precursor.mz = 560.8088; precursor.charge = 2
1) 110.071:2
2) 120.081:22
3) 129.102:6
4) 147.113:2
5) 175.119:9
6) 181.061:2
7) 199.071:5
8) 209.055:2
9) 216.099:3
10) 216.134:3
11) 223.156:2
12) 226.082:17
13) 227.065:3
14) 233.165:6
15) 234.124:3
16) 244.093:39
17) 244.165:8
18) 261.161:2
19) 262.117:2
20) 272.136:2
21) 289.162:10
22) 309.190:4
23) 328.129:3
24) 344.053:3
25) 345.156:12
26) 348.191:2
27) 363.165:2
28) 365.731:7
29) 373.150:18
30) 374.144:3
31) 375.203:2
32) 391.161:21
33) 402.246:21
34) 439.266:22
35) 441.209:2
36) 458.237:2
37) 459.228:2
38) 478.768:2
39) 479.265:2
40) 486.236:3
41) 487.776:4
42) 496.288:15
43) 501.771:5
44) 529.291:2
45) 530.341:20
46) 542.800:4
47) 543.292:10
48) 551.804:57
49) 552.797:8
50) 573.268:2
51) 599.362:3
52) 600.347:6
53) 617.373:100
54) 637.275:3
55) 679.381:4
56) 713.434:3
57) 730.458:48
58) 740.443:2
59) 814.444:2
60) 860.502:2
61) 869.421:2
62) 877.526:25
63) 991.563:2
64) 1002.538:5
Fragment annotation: 120.081 = immonium F; 175.119 = y1; 216.099 = a2; 216.134 = internal SK; 226.082 = b2-H2O; 227.065 = b2-NH3; 233.165 = internal FL-CO; 234.124 = internal NF-CO; 244.093 = b2; 261.161 = internal FL; 262.117 = internal NF; 272.136 = y2-NH3; 289.162 = y2; 309.190 = y5²⁺; 348.191 = internal FLS; 363.165 = a3; 365.731 = y6²⁺; 373.150 = b3-H2O; 375.203 = internal NFL; 391.161 = b3; 402.246 = y3; 439.266 = y7²⁺; 486.236 = b4-H2O; 487.776 = y8-NH3²⁺; 496.288 = y8²⁺; 530.341 = y4; 551.804 = prec-H2O²⁺; 573.268 = b5-H2O; 599.362 = y5-H2O; 600.347 = y5-NH3; 617.373 = y5; 713.434 = y6-NH3; 730.458 = y6; 814.444 = b7-H2O; 860.502 = y7-NH3; 877.526 = y7; 991.563 = y8
Sequence: ENFLSKLNR
Confidence: 0.99
Formula: C49H81N15O15; Calculated monoisotopic mass: 1119.6037 Da; Mass error: -0.5 ppm; Explained intensity: 83%; Neutral mass: 1119.603 Da; Order taken from the database: none

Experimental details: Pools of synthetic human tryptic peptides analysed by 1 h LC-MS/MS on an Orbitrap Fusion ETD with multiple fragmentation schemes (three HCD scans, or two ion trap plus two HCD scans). Fragmentation = HCD. These are synthetic peptides, not a digest.